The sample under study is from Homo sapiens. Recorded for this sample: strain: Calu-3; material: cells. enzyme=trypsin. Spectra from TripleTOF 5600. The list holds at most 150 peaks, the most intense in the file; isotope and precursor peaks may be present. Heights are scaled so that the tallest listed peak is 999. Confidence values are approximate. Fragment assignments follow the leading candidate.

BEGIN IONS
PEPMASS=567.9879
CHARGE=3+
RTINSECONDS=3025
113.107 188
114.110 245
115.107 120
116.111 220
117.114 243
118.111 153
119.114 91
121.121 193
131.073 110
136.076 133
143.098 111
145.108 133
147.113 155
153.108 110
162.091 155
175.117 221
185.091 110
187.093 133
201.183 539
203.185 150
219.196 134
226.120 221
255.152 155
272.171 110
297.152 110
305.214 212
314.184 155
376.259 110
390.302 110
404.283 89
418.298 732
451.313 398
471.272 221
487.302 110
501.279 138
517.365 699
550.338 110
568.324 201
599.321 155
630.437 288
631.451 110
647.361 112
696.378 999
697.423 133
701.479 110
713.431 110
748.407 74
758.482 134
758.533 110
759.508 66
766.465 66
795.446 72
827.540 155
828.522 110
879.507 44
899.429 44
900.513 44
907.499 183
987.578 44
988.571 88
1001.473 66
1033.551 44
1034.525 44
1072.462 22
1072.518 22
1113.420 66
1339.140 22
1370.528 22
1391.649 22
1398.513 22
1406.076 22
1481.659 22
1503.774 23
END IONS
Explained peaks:
| m/z | ion |
|---|---|
| 175.117 | y1 +R |
| 272.171 | y2 +P |
| 471.272 | y4 +AQ |
| 599.321 | y5 +Q |
| 696.378 | y6 +P |
| 795.446 | y7 +V |
| 1001.473 | y9 +GC[Methylthio] |
| 1072.518 | y10 +A |
| 418.298 | b1 +[iTRAQ8plex]-I |
| 517.365 | b2 +V |
| 630.437 | b3 +L |
| 701.479 | b4 +A |
| 907.499 | b6 +GC[Methylthio] |
| 988.571 | b7-H2O |
| 390.302 | a1 |
| 879.507 | a6 |
| 226.120 | int. PQ |
| 305.214 | tag ion |
| 113.107 | reporter ion |
| 114.110 | reporter ion |
| 115.107 | reporter ion |
| 116.111 | reporter ion |
| 117.114 | reporter ion |
| 118.111 | reporter ion |
| 119.114 | reporter ion |
| 121.121 | reporter ion |
Best candidate: [iTRAQ8plex]-IVLAGC[Methylthio]VPQAQPR - near certain
Chemical formula: C67[13C]7H128N21[15N]O19S2
Mass error: +2.7 ppm
Explained intensity: 54%
Bonds covered: 10 of 12
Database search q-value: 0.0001
Organism: Homo sapiens
Stretches of unproven order: G5-C6, A10-Q11